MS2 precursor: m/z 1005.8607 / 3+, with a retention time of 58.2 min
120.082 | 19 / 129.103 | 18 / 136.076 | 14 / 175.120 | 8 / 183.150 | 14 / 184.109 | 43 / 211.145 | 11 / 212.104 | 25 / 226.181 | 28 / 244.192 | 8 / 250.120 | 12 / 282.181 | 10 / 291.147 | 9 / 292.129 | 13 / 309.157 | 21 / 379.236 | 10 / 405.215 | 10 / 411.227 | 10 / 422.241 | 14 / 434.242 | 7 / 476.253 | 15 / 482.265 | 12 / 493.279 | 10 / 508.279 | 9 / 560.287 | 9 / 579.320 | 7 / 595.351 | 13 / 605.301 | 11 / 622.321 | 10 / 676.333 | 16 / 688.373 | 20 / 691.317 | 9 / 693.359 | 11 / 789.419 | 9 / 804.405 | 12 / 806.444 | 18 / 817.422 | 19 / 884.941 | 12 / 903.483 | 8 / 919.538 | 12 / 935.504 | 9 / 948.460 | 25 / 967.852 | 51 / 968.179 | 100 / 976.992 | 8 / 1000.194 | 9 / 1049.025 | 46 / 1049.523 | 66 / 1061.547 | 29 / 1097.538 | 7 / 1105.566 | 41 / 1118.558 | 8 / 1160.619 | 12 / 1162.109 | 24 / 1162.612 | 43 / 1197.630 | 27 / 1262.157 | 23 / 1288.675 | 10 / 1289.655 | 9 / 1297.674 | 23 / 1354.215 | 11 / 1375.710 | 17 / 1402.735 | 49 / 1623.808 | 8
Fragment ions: 1049.523 = y18 2+ isotope | 1402.735 = y25 2+ | 1049.025 = y18 2+ | 1162.612 = y20 2+ isotope | 184.109 = a2 | 1105.566 = y19 2+ | 1061.547 = y8 | 1197.630 = y21 2+ | 948.460 = y7 | 212.104 = b2 | 1162.109 = y20 2+ | 1262.157 = y22 2+ | 1297.674 = y23 2+ | 309.157 = b3 | 688.373 = y5 | 120.082 = Imm-F | 817.422 = y6 | 806.444 = b8 | 129.103 = y1-H2O | 1375.710 = y11 | 676.333 = b7-NH3 | 476.253 = b5-NH3 | 183.150 = PL-CO internal | 422.241 = b4 | 595.351 = PLAEAL internal | 292.129 = b3-NH3 | 482.265 = PLAEA internal | 1160.619 = y9 | 919.538 = b9 | 1354.215 = y24 2+ | 211.145 = PL internal | 693.359 = b7 | 605.301 = b6-NH3 | 282.181 = PLA internal | 493.279 = b5 | 379.236 = PPLA internal | 411.227 = PLAE internal | 405.215 = b4-NH3 | 1288.675 = y10 | 622.321 = b6 | 789.419 = b8-NH3 | 1000.194 = prec-NH3 3+ | 508.279 = PPLAE internal | 291.147 = b3-H2O | 1623.808 = y13 | 976.992 = y16 2+ | 579.320 = PPLAEA internal
Best candidate: NPPLAEALLSGSLETFSQVLMEQQREK
How sure: confident
PTMs: none
Elemental formula: C131H215N35O44S
Theoretical neutral mass: 3014.5383 Da
Precursor error: +7.3 ppm
Share of listed intensity explained: 74%
Cleavages seen: 17 of 26
Protein: Protein DDI1 homolog 1 (DDI1, Q8WTU0)
Taxon: Homo sapiens
Measured neutral mass: 3014.560 Da
Order not fixed by the main ion series: N1-P2, S10-G11, S12-E14, T15-F16, Q23-K27

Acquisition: The sample derives from Homo sapiens. Digestion: trypsin. The data were collected using HCD fragmentation.